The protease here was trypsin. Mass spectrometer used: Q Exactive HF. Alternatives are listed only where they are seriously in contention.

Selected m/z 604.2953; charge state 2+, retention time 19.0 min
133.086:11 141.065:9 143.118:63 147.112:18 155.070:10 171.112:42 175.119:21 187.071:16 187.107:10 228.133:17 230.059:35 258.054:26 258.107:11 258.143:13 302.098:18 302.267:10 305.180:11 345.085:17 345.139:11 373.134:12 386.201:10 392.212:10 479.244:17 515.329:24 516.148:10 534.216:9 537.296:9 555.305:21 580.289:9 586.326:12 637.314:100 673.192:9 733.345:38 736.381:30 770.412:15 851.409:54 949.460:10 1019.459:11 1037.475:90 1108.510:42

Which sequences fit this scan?
VAGEDVGTSSSAK
Chance of being right: 99%

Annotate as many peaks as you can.
637.31 y7 | 1037.48 y11 | 143.12 a2 | 851.41 y9 | 1108.51 y12 | 171.11 b2 | 736.38 y8 | 302.10 internal GED | 147.11 y1 | 479.24 y5 | 228.13 b3 | 187.07 internal GE | 258.14 internal VGT | 373.13 internal AGED | 1019.46 y11-H2O | 258.11 internal AGE | 305.18 y3 | 392.21 y4 | 580.29 y6

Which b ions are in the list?
b2 and b3.

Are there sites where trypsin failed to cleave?
It has none.

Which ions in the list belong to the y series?
y1, y3, y4, y5, y6, y7, y8, y9, y11 and y12.